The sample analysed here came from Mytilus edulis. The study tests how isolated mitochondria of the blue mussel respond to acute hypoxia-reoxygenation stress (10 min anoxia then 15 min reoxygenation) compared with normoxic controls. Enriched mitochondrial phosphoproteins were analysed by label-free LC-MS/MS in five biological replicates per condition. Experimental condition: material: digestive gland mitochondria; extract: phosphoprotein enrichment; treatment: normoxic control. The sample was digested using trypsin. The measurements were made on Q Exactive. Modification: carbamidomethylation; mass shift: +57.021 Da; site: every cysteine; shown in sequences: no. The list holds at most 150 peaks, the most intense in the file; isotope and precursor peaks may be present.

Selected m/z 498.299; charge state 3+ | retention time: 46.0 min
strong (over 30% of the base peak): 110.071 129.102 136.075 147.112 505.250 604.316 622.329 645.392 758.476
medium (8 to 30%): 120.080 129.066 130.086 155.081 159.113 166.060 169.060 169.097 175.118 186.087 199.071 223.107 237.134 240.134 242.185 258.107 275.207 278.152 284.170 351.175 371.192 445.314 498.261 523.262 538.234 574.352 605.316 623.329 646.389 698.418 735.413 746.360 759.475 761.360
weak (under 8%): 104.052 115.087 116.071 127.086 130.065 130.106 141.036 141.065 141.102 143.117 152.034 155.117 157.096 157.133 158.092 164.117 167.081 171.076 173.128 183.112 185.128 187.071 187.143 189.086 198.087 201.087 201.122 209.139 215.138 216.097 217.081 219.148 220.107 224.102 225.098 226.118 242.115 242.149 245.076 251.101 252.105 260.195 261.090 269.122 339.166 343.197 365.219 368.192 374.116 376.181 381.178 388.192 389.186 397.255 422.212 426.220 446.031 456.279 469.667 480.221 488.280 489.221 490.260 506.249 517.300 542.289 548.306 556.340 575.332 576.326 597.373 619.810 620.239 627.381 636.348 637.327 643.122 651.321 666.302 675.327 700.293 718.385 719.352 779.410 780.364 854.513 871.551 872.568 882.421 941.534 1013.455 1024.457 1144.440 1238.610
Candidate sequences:
  VHNATVILAEGLKK (prob. 99%)
Formula: C67H117N19O19 | Explained intensity: 58% | Cleavages seen: 11 of 13 | Source protein: Glycine cleavage system P protein (MEDL_18607, A0A8S3R8L1) | Protein positions: 393-406 | Order taken from the database: V1-H2, G11-L12
Matched peaks: 147.112 [y(1) +K], 275.207 [y(2) +K], 445.314 [y(4) +GL], 574.352 [y(5) +E], 645.392 [y(6) +A], 758.476 [y(7) +L], 871.551 [y(8) +I], 237.134 [b(2) +VH], 351.175 [b(3) +N], 422.212 [b(4) +A], 523.262 [b(5) +T], 622.329 [b(6) +V], 735.413 [b(7) +I], 129.102 [y(1)-H2O], 130.086 [y(1)-NH3], 556.340 [y(5)-H2O], 627.381 [y(6)-H2O], 505.250 [b(5)-H2O], 604.316 [b(6)-H2O], 718.385 [b(7)-NH3], 209.139 [a(2)], 157.133 [int LA-CO], 158.092 [int NA-CO], 169.060 [int EG-H2O], 173.128 [int TV-CO], 183.112 [int TV-H2O], 185.128 [int LA], 186.087 [int NA], 187.071 [int EG], 201.087 [int AE], 201.122 [int TV], 242.185 [int LK], 258.107 [int AEG], 371.192 [int LAEG], 110.071 [H immonium], 130.106 [y(1)-H2O 13C], 506.249 [b(5)-H2O 13C], 605.316 [b(6)-H2O 13C], 623.329 [b(6) 13C], 646.389 [y(6) 13C], 759.475 [y(7) 13C]